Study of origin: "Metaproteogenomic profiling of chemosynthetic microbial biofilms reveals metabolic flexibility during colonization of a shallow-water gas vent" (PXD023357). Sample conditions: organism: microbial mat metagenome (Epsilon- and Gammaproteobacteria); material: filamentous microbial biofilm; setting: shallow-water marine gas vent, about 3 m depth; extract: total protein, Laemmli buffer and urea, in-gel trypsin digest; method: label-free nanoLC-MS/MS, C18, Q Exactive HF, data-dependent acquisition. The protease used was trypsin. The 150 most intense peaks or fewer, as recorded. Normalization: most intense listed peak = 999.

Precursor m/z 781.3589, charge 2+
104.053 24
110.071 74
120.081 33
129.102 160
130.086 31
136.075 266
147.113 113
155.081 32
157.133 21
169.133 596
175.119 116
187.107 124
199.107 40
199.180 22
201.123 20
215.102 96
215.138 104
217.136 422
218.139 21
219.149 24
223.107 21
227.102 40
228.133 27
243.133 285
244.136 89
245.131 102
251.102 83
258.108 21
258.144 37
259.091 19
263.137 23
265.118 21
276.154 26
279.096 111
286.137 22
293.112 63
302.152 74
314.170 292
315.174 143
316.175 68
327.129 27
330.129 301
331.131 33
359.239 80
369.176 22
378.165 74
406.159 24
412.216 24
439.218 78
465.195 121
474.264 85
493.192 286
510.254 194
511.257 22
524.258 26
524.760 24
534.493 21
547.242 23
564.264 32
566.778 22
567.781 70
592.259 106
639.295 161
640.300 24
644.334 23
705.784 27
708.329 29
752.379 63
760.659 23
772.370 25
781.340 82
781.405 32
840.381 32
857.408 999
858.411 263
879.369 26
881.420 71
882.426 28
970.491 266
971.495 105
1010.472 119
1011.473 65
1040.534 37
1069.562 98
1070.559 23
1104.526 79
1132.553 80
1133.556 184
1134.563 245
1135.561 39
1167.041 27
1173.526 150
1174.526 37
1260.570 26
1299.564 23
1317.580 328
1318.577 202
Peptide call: LMGSYEEIEAYEK
Confidence in the match: confident, 99%
Calculated mass: 1560.7018 Da | Error: +0.9 ppm | Cleavages seen: 11 of 12 | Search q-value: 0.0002 | Neutral mass: 1560.703 Da
Explained peaks:
104.053	Imm-M
129.102	y(1)-H2O
130.086	y(1)-NH3
136.075	Imm-Y
147.113	y(1)
217.136	a(2)
218.139	a(2) isotope
245.131	b(2)
258.144	y(2)-H2O
276.154	y(2)
302.152	b(3)
314.170	internal IEA
315.174	internal IEA isotope
316.175	internal IEA 2nd isotope
439.218	y(3)
493.192	internal EAYE
510.254	y(4)
511.257	y(4) isotope
639.295	y(5)
640.300	y(5) isotope
752.379	y(6)
881.420	y(7)
882.426	y(7) isotope
1010.472	y(8)
1011.473	y(8) isotope
1173.526	y(9)
1174.526	y(9) isotope
1299.564	y(11)-H2O
1317.580	y(11)
1318.577	y(11) isotope